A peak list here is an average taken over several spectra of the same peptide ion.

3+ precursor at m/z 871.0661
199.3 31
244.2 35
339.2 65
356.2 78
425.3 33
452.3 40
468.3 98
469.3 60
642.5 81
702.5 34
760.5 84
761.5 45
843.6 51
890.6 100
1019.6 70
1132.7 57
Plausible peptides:
#1 LGNALMQDPAM(ox)SSM(ox)LETFSSPSHK, low, 45%
#2 LGNALM(ox)QDPAM(ox)SSMLETFSSPSHK, very low, 35%
#3 LGNALM(ox)QDPAMSSM(ox)LETFSSPSHK, very low, 5%
Positional isomers that this scan does not fully resolve.
Fragment assignments under the best match: 339.2 b4-NH3+; 356.2 b4+; 452.3 b5-NH3+; 468.3 y4+; 642.5 y6+; 843.6 b8+; 890.6 y8+; 1019.6 y9+; 1132.7 y10+

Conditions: The specimen is from Zea mays. The experiment used HCD for fragmentation. Fragments were measured at unit resolution, so match them within 0.5 m/z.